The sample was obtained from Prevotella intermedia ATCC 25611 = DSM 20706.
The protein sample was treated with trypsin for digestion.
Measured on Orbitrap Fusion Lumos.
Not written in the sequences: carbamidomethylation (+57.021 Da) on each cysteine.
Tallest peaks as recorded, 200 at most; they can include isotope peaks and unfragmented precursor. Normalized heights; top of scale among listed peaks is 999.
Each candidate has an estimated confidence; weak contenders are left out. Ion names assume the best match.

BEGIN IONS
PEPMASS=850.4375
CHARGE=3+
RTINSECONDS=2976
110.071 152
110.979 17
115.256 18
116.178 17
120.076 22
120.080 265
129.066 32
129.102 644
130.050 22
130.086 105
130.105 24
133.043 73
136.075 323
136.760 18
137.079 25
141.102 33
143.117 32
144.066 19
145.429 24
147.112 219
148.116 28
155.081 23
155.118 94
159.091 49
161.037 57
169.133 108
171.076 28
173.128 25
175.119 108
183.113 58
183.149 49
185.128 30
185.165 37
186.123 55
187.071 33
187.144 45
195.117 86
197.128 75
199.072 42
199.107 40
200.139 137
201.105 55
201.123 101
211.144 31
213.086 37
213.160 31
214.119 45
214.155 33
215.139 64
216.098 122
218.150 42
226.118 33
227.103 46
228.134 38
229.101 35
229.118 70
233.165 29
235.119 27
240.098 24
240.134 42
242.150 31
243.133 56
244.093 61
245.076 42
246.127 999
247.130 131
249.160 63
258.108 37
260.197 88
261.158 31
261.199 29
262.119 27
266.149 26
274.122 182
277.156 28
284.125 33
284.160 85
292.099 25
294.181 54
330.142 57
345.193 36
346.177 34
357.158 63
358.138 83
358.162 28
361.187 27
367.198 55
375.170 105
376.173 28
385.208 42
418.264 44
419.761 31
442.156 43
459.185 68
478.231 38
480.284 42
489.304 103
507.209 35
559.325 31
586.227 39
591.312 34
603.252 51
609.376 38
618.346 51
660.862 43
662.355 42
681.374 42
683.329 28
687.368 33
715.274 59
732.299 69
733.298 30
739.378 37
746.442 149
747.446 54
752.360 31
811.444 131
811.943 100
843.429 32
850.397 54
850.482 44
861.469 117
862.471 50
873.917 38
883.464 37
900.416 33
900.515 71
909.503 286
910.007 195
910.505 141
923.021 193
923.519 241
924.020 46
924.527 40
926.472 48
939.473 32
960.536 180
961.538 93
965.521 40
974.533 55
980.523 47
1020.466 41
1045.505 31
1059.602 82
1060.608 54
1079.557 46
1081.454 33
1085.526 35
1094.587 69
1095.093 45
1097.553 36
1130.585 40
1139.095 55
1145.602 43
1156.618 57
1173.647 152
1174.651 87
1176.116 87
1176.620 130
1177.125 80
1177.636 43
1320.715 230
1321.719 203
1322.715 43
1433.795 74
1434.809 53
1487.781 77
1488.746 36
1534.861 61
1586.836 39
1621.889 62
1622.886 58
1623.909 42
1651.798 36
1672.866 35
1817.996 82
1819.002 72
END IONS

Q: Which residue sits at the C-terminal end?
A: Lysine (K)

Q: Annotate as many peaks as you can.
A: immonium F (120.080), internal AG (129.066), y1-H2O (129.102), y1-NH3 (130.086), y1-H2O 13C (130.105), a1 (133.043), y1 (147.112), y1 13C (148.116), internal PV-CO (169.133), internal NV-CO (186.123), internal IT-CO (187.144), internal PV (197.128), internal EP-CO (199.107), y4-NH3++ (201.123), internal NV (214.119), internal IT (215.139), internal TN (216.098), internal EP (227.103), internal IF-CO (233.165), internal EAG-H2O (240.098), internal NE (244.093), a2 (246.127), a2 13C (247.130), internal EAG (258.108), y2 (260.197), internal IF (261.158), y2 13C (261.199), internal FN (262.119), internal PVS-H2O (266.149), b2 (274.122), internal PVS (284.160), internal TNN (330.142), b3-H2O (357.158), internal NNE (358.138), b3-H2O 13C (358.162), internal FNV (361.187), b3 (375.170), b3 13C (376.173), internal PVST (385.208), y4 (418.264), internal TNNE (459.185), y5 (489.304), b5-NH3 (586.227), b5 (603.252), y6 (618.346), y12++ (660.862), b6-NH3 (715.274), b6 (732.299), b6 13C (733.298), y7 (746.442), y7 13C (747.446), y15++ (811.444), y15++ 13C (811.943), y8 (861.469), y8 13C (862.471), y17++ (909.503), y17++ 13C (910.007), y17++ 13C2 (910.505), y9 (960.536), y9 13C (961.538), y18-NH3++ (965.521), y10 (1059.602), y10 13C (1060.608), y20-NH3++ (1079.557), y11-NH3 (1156.618), y11 (1173.647), y11 13C (1174.651), y12 (1320.715), y12 13C (1321.719), y12 13C2 (1322.715), y13 (1433.795), y13 13C (1434.809), y14 (1534.861), y15 (1621.889), y15 13C (1622.886), y17 (1817.996), y17 13C (1819.002)

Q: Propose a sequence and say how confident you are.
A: {"CITNNEPVSTIFNVVDKEAGTLK": 0.99}

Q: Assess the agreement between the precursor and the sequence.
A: Since the calculated m/z is 850.4354, the error works out to +2.5 ppm.

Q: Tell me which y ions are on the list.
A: y1, y2, y4, y5, y6, y7, y8, y9, y10, y11, y12, y13, y14, y15 and y17.